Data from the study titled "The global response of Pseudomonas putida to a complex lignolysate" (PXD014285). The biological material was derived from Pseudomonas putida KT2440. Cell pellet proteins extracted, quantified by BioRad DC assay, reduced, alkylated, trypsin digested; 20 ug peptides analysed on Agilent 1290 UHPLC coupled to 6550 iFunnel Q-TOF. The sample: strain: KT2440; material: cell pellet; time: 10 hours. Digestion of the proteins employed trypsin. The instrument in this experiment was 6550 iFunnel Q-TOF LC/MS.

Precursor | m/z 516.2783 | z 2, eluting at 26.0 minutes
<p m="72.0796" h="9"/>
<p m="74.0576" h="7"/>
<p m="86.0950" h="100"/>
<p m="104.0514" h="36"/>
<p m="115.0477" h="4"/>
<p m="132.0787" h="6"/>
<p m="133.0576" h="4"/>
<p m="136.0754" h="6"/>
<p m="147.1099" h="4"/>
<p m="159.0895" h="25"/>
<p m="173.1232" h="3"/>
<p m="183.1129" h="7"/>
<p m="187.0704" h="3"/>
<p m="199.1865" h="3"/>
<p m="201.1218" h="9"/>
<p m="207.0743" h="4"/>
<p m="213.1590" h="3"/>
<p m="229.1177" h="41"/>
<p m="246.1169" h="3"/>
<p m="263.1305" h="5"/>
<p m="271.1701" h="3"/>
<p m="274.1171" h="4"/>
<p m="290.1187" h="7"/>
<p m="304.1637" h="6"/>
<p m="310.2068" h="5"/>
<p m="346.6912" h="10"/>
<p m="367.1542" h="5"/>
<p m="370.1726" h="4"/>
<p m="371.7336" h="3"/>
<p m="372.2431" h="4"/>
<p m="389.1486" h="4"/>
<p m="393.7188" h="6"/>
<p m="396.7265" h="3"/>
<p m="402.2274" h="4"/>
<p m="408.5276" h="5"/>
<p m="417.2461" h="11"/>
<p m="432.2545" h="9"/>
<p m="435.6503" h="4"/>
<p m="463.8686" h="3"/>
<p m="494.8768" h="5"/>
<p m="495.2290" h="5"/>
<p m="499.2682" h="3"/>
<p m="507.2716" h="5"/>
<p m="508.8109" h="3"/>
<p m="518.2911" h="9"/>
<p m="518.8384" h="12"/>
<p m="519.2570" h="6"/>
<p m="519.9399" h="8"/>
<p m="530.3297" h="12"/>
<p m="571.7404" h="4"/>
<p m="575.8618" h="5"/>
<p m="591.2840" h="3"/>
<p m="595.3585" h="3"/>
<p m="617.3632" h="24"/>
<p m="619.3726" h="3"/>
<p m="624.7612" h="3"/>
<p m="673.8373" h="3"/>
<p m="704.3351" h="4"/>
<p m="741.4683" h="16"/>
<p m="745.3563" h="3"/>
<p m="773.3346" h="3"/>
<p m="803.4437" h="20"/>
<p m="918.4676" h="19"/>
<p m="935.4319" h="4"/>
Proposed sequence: IDWSLLER
Confidence: very high
PTMs: none; Theoretical neutral mass: 1030.5447 Da; Precursor error: -2.6 ppm; Explained intensity: 50%; Bonds covered: 6 of 7; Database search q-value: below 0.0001; Source protein: Methyltransferase domain-containing protein (PP_3777, Q88GE7); Residues: 214-221; Measured neutral mass: 1030.542 Da
Fragment matches:
<p m="72.0796" h="9"/> ?
<p m="74.0576" h="7"/> ?
<p m="86.0950" h="100"/> immonium L/I
<p m="104.0514" h="36"/> ?
<p m="115.0477" h="4"/> ?
<p m="132.0787" h="6"/> ?
<p m="133.0576" h="4"/> ?
<p m="136.0754" h="6"/> ?
<p m="147.1099" h="4"/> ?
<p m="159.0895" h="25"/> immonium W
<p m="173.1232" h="3"/> ?
<p m="183.1129" h="7"/> ?
<p m="187.0704" h="3"/> ?
<p m="199.1865" h="3"/> ?
<p m="201.1218" h="9"/> a2
<p m="207.0743" h="4"/> ?
<p m="213.1590" h="3"/> ?
<p m="229.1177" h="41"/> b2
<p m="246.1169" h="3"/> ?
<p m="263.1305" h="5"/> ?
<p m="271.1701" h="3"/> ?
<p m="274.1171" h="4"/> int. WS
<p m="290.1187" h="7"/> ?
<p m="304.1637" h="6"/> y2
<p m="310.2068" h="5"/> ?
<p m="346.6912" h="10"/> ?
<p m="367.1542" h="5"/> ?
<p m="370.1726" h="4"/> ?
<p m="371.7336" h="3"/> ?
<p m="372.2431" h="4"/> ?
<p m="389.1486" h="4"/> int. DWS
<p m="393.7188" h="6"/> ?
<p m="396.7265" h="3"/> ?
<p m="402.2274" h="4"/> y6(2+)
<p m="408.5276" h="5"/> ?
<p m="417.2461" h="11"/> y3
<p m="432.2545" h="9"/> ?
<p m="435.6503" h="4"/> ?
<p m="463.8686" h="3"/> ?
<p m="494.8768" h="5"/> ?
<p m="495.2290" h="5"/> ?
<p m="499.2682" h="3"/> ?
<p m="507.2716" h="5"/> p-18(2+)
<p m="508.8109" h="3"/> ?
<p m="518.2911" h="9"/> ?
<p m="518.8384" h="12"/> ?
<p m="519.2570" h="6"/> ?
<p m="519.9399" h="8"/> ?
<p m="530.3297" h="12"/> y4
<p m="571.7404" h="4"/> ?
<p m="575.8618" h="5"/> ?
<p m="591.2840" h="3"/> ?
<p m="595.3585" h="3"/> ?
<p m="617.3632" h="24"/> y5
<p m="619.3726" h="3"/> ?
<p m="624.7612" h="3"/> ?
<p m="673.8373" h="3"/> ?
<p m="704.3351" h="4"/> ?
<p m="741.4683" h="16"/> ?
<p m="745.3563" h="3"/> ?
<p m="773.3346" h="3"/> ?
<p m="803.4437" h="20"/> y6
<p m="918.4676" h="19"/> y7
<p m="935.4319" h="4"/> ?